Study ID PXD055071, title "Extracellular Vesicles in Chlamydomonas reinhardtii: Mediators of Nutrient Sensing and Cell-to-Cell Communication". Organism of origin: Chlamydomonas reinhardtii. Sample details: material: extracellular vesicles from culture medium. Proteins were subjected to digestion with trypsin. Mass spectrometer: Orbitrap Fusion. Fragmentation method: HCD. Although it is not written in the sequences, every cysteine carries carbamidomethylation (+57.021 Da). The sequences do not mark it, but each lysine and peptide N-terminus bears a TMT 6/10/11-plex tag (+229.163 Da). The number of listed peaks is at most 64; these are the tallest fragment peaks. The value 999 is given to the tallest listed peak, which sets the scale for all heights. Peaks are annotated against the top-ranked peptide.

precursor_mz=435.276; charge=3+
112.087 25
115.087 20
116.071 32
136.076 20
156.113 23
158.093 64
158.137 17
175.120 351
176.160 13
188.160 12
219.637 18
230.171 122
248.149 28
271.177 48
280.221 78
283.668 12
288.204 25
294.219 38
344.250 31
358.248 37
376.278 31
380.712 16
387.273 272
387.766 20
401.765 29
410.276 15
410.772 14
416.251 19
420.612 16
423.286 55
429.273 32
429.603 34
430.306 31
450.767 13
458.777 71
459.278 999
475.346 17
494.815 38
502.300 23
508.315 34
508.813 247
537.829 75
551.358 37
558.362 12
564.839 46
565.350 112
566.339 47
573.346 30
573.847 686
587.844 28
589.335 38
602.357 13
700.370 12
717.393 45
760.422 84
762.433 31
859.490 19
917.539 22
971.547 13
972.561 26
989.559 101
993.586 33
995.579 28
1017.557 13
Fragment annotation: y1 175.120; y2 288.204; y3 387.273; y4 502.300; y5 589.335; y6 717.393; b1(2+) 294.219; b2(2+) 358.248; b3(2+) 401.765; b4(2+) 459.278; b5(2+) 508.813; b6(2+) 565.350; y1-NH3 158.093; y2-NH3 271.177; y6-NH3 700.370; b4-NH3(2+) 450.767; precursor-H2O(3+) 429.273; precursor-NH3(3+) 429.603; imm. R-NH3 112.087; cleaved tag 230.171
Best candidate: KQSDVLR, 0.99
Monoisotopic mass: 1302.8025 Da
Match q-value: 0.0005
Protein match: Ribosomal protein L15 (CHLRE_02g091100v5, A0A2K3E189)
Position in protein: 42-48
Protein's organism: Chlamydomonas reinhardtii
Neutral mass: 1302.806 Da